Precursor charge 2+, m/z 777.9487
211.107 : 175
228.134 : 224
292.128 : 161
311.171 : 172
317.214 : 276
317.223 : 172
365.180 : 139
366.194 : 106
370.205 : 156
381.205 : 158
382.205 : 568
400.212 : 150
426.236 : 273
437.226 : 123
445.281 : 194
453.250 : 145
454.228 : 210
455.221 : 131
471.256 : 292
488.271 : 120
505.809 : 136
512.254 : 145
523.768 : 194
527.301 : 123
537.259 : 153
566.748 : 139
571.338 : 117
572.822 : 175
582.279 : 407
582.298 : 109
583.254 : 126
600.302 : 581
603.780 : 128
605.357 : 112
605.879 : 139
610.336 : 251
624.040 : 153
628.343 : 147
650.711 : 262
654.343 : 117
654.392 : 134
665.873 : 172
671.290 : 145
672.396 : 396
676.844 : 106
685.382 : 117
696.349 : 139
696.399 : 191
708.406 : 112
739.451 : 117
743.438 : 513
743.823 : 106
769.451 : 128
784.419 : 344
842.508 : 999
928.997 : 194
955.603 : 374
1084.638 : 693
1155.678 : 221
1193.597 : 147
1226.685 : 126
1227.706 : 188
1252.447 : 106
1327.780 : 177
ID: NLTAAEIVAQVQVAK
How sure: 99%
Theoretical neutral mass: 1553.8777 Da
Error: +3.3 ppm
Cleavages seen: 9 of 14
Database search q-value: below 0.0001
Organism: Caulobacter vibrioides
Neutral mass: 1553.883 Da
Stretches of unproven order: N1-L2, T3-A4, Q10-V11, V13-K15
Peak labels:
211.107 → b2-NH3
228.134 → b2
311.171 → b3-H2O
317.214 → y3
382.205 → b4-H2O
400.212 → b4
445.281 → y4
453.250 → b5-H2O
454.228 → b5-NH3
471.256 → b5
582.279 → b6-H2O
600.302 → b6
605.357 → y12-NH3++
672.396 → y6
696.349 → b7-NH3
743.438 → y7
842.508 → y8
955.603 → y9
1084.638 → y10
1155.678 → y11
1327.780 → y13

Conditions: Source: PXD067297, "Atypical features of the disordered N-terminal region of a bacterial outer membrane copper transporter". Origin (species): Caulobacter vibrioides NA1000. Cleavage enzyme: trypsin. The measurements were made on timsTOF Pro.